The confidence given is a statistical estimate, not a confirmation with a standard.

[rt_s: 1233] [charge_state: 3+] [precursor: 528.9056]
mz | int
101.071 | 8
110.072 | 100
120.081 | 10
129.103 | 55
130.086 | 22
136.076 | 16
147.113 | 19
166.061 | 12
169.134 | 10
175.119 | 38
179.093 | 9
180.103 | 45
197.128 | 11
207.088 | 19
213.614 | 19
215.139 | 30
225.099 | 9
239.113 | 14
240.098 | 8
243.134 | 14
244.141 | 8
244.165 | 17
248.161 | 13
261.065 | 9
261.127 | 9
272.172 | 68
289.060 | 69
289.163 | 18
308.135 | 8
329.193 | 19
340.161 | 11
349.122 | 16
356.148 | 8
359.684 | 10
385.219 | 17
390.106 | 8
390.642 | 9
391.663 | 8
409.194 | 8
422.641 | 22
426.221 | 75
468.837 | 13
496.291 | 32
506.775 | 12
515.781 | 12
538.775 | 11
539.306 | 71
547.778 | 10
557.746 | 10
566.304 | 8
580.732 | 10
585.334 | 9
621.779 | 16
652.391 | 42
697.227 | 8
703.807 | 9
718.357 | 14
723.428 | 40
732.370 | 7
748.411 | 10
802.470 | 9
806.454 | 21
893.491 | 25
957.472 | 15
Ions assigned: 175.119 is y1 | 289.163 is y2 | 426.221 is y3 | 213.614 is y3^2 | 539.306 is y4 | 652.391 is y5 | 723.428 is y6 | 547.778 is y9^2 | 289.060 is b2 | 390.106 is b3 | 409.194 is y3-17 | 893.491 is y8-64 | 515.781 is y9-64^2 | 538.775 is y9-18^2 | 349.122 is b6-18^2 | 422.641 is b7-18^2 | 261.065 is a2 | 207.088 is int. HS-18 | 225.099 is int. HS | 239.113 is int. HT | 340.161 is int. HTT | 110.072 is H immonium
ID: C(triox)HTTHSM(ox)ALIHNR
Assignment confidence: 85%
Calculated monoisotopic mass: 1583.6933 Da | Matched intensity: 49% | Bonds covered: 9 of 12 | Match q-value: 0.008 | Protein: DNA replication licensing factor MCM4 (MCM4, P33991) | Protein's organism: Homo sapiens

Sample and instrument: The sample is from Homo sapiens. Sample details: strain: VCaP; material: prostate cancer cell line. Proteins were digested with trypsin. Fragmentation: HCD; instrument: Q Exactive Plus.